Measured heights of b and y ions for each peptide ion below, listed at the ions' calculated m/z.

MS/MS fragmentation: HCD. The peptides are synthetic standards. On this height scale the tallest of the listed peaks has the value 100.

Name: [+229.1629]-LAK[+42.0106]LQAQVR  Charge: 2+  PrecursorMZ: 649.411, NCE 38
(175.119 100.0) [y1] (274.187 12.0) [y2] (343.254 65.0) [b1]
(349.244 9.0) [b4++] (402.246 7.0) [y3] (414.291 35.0) [b2]
(448.792 4.0) [b6++] (473.283 10.0) [y4] (584.397 46.0) [b3]
(601.342 8.0) [y5] (697.481 19.0) [b4] (714.426 6.0) [y6]
(825.540 8.0) [b5] (884.531 4.0) [y7] (896.577 7.0) [b6]
(955.568 5.0) [y8] (1024.635 2.0) [b7]

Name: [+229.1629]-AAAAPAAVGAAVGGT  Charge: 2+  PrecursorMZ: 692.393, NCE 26
(333.177 26.7) [y4] (404.214 13.3) [y5] (443.282 6.7) [b3]
(514.319 53.3) [b4] (682.409 26.7) [b6] (753.446 100.0) [b7]
(852.514 73.3) [b8] (909.536 20.0) [b9] (980.573 46.7) [b10]
(1051.610 66.6) [b11] (1150.678 33.3) [b12] (1207.700 13.3) [b13]

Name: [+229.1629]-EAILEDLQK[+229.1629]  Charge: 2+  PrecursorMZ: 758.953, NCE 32
(359.213 65.4) [b1] (376.276 58.0) [y1] (430.250 77.8) [b2]
(431.248 7.4) [y5++] (504.334 34.6) [y2] (543.334 86.4) [b3]
(544.332 12.3) [y7++] (617.418 100.0) [y3] (656.418 43.2) [b4]
(732.445 43.2) [y4] (785.461 35.8) [b5] (861.488 40.7) [y5]
(900.488 95.1) [b6] (974.572 59.3) [y6] (1013.572 21.0) [b7]
(1087.656 22.2) [y7] (1141.630 18.5) [b8] (1158.693 30.9) [y8]

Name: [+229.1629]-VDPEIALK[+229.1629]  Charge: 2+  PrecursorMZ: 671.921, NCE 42
(329.239 84.0) [b1] (376.276 48.0) [y1] (444.266 100.0) [b2]
(489.360 19.0) [y2] (541.318 2.0) [b3] (560.397 22.0) [y3]
(670.361 18.0) [b4] (673.481 10.0) [y4] (783.445 8.0) [b5]
(802.524 3.0) [y5] (854.482 8.0) [b6] (899.576 31.0) [y6]
(967.566 3.0) [b7] (1014.603 6.0) [y7]

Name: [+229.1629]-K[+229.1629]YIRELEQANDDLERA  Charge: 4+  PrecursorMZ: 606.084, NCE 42
(246.156 43.8) [y2] (294.218 13.5) [b1++] (340.564 11.2) [b4+++]
(375.199 25.9) [y3] (375.749 21.4) [b2++] (383.578 18.0) [b5+++]
(421.273 9.0) [b6+++] (432.291 19.1) [b3++] (464.287 65.2) [b7+++]
(488.283 100.0) [y4] (506.973 62.9) [b8+++] (530.652 14.6) [b9+++]
(568.666 19.1) [b10+++] (574.863 5.6) [b5++] (587.428 5.6) [b1]
(603.310 54.0) [y5] (607.009 21.4) [b11+++] (631.405 6.7) [b6++]
(645.351 30.3) [b12+++] (695.927 50.6) [b7++] (718.337 23.6) [y6]
(726.060 7.9) [b14+++] (759.956 37.1) [b8++] (795.474 12.4) [b9++]
(832.380 36.0) [y7] (903.417 21.4) [y8] (967.523 15.7) [b12++]
(1031.475 6.7) [y9]

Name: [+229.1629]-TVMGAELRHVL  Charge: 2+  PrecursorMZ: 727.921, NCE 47
(132.102 3.0) [y1] (231.170 18.0) [y2] (331.218 100.0) [b1]
(368.229 27.0) [y3] (430.286 53.0) [b2] (524.330 19.0) [y4]
(544.310 11.0) [b8++] (561.327 40.0) [b3] (618.348 60.0) [b4]
(637.414 29.0) [y5] (689.385 54.0) [b5] (818.428 73.0) [b6]
(894.516 12.0) [y8] (931.512 12.0) [b7] (1025.556 13.0) [y9]
(1124.625 6.0) [y10]